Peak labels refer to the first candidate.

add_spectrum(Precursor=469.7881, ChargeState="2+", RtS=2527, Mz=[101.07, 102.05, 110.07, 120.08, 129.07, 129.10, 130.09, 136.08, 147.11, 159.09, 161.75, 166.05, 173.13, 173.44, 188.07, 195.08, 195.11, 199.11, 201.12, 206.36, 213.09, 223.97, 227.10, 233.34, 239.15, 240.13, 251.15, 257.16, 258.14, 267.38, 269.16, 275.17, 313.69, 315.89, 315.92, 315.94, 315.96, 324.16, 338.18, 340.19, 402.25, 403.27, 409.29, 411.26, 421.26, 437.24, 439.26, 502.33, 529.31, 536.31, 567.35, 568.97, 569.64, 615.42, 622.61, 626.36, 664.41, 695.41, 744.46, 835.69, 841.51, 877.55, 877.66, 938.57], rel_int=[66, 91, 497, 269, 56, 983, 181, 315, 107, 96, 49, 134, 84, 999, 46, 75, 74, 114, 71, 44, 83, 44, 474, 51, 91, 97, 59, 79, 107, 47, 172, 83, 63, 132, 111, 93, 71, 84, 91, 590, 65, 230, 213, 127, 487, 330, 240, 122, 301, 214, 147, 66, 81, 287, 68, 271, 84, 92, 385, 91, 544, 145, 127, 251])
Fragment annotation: 147.11 [y(1)]; 275.17 [y(2)]; 403.27 [y(3)]; 502.33 [y(4)]; 615.42 [y(5)]; 744.46 [y(6)]; 841.51 [y(7)]; 421.26 [y(7)^2+]; 195.11 [b(2)]; 324.16 [b(3)]; 437.24 [b(4)]; 536.31 [b(5)]; 664.41 [b(6)]; 129.10 [y(1)-18]; 130.09 [y(1)-17]; 257.16 [y(2)-18]; 258.14 [y(2)-17]; 938.57 [precursor]; 340.19 [int(PEL)]; 439.26 [int(PELV)]; 567.35 [int(PELVK)]; 695.41 [int(PELVKQ)]; 101.07 [imm Q]; 102.05 [imm E]
Possible identities:
  PPELVKQK | secure
PTMs: none
Elemental formula: C43H75N11O12
Monoisotopic mass: 937.5597 Da
Precursor error: +2.1 ppm
Bonds covered: 7 of 7
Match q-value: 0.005
Protein's organism: Homo sapiens
Measured neutral mass: 937.562 Da

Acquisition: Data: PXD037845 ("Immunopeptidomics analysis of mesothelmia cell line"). The sample originates from Homo sapiens. Enzyme: none (no digestion step). The instrument was Orbitrap Fusion.